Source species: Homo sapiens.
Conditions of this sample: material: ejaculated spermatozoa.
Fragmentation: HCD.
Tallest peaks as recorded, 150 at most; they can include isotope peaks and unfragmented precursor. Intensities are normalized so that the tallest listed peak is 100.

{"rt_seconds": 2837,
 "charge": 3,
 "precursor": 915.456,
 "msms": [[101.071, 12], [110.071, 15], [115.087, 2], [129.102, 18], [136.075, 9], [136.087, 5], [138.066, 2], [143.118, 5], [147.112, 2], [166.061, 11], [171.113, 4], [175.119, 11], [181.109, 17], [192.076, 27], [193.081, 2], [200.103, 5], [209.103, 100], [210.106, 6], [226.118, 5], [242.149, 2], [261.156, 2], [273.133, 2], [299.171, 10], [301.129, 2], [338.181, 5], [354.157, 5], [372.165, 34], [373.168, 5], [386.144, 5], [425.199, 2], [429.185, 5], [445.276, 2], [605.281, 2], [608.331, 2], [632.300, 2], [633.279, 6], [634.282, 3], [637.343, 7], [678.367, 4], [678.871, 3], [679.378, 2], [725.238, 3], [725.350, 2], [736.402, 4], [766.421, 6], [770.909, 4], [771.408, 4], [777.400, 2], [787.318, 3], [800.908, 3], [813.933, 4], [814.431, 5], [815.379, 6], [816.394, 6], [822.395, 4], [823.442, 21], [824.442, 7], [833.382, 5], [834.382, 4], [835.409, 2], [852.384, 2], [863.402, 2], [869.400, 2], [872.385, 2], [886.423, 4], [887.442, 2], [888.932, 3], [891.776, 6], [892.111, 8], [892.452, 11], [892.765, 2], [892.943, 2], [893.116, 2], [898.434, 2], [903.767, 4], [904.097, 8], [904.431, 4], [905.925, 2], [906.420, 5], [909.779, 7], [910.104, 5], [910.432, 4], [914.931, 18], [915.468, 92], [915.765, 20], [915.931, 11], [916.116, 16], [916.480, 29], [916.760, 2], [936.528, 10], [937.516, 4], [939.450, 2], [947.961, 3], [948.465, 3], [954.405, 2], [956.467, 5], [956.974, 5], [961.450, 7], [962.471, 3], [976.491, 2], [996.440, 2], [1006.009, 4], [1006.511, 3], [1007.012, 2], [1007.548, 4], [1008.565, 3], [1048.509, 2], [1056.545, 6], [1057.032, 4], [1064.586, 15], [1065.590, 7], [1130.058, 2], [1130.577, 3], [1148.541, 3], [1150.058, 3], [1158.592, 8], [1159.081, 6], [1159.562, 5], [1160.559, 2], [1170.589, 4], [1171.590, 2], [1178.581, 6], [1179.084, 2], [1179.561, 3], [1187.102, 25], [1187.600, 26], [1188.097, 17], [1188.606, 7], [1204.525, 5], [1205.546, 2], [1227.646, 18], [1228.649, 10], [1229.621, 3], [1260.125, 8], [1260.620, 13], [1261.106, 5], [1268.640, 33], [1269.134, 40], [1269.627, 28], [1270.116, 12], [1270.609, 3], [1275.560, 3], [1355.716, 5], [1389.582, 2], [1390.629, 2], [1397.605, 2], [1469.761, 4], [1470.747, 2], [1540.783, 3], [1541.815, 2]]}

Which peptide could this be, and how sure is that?
AHYGGFTVQNEANKYQISVNKYRG (confidence 99%)

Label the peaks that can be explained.
b(2)	209.103
y(22)(2+) M+1	1269.134
b(3)	372.165
y(22)(2+)	1268.640
y(22)(2+) M+2	1269.627
y(21)(2+) M+1	1187.600
y(21)(2+)	1187.102
y(7)	823.442
y(10)	1227.646
a(2)	181.109
y(21)(2+) M+2	1188.097
y(9)	1064.586
imm H	110.071
y(22)-NH3(2+) M+1	1260.620
imm Q	101.071
y(23)(3+) M+2	892.452
y(8)	936.528
y(10) M+1	1228.649
imm Y	136.075
y(22)-NH3(2+)	1260.125
y(23)(3+) M+1	892.111
y(20)(2+)	1158.592
b(9)	961.450
y(5)	637.343
prec-NH3(3+)	909.779
y(21)(2+) M+3	1188.606
y(9) M+1	1065.590
y(7) M+1	824.442
y(18)(2+)	1056.545
b(6)	633.279
b(2) M+1	210.106
y(23)(3+)	891.776
y(21)-NH3(2+)	1178.581
b(8)-H2O	815.379
b(3) M+1	373.168
y(11)	1355.716
b(4)	429.185
b(3)-H2O	354.157
b(8)	833.382
y(16)(2+)	956.467
b(11)	1204.525
y(16)(2+) M+1	956.974
y(6)	736.402
y(13)(2+) M+1	771.408
y(17)(2+)	1006.009
b(8) M+1	834.382
y(11)(2+)	678.367
y(12)	1469.761
y(13)(2+)	770.909
y(17)(2+) M+1	1006.511
y(16)-NH3(2+)	947.961
y(11)(2+) M+1	678.871
b(12)	1275.560
b(6) M+1	634.282
y(20)-NH3(2+)	1150.058
y(16)-NH3(2+) M+1	948.465
int HY-CO	273.133
y(19)(2+)	1130.058
int HY	301.129
y(21)-NH3(2+) M+1	1179.084
a(6)	605.281
y(11)(2+) M+2	679.378
y(17)(2+) M+2	1007.012
int QI	242.149